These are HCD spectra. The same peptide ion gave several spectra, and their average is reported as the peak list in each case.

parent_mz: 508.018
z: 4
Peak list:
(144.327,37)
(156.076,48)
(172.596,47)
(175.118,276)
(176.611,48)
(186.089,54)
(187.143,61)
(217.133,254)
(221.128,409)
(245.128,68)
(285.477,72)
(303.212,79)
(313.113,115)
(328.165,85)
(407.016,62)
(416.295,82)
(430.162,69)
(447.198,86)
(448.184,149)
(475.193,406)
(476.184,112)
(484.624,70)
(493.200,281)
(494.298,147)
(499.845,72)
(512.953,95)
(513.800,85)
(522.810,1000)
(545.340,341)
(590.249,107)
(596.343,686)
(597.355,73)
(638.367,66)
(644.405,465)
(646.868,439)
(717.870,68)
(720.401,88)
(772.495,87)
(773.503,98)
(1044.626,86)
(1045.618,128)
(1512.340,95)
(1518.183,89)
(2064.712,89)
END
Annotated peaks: 175.118 -> y1+; 186.089 -> b2+; 217.133 -> int PF-CO; 245.128 -> int PF; 303.212 -> y2+; 313.113 -> b4-NH3+; 416.295 -> y3+; 475.193 -> b5-H2O+; 493.200 -> b5+; 494.298 -> y9++; 512.953 -> y14+++; 513.800 -> y10-H2O++; 522.810 -> y10++; 545.340 -> y4+; 590.249 -> b6+; 596.343 -> y11++; 644.405 -> y5+; 646.868 -> y12++; 720.401 -> y13++; 772.495 -> y6+
Putative peptide: QGSGYPFTFGGGTKVEIKR
Confidence in the match: high
Also possible: none in contention
Modifications: none; Formula: C92H141N25O27; Calculated monoisotopic mass: 2028.0429 Da; Cleavages seen: 13 of 18; Order not fixed by the main ion series: Q1-G2, S3-Y5, G11-T13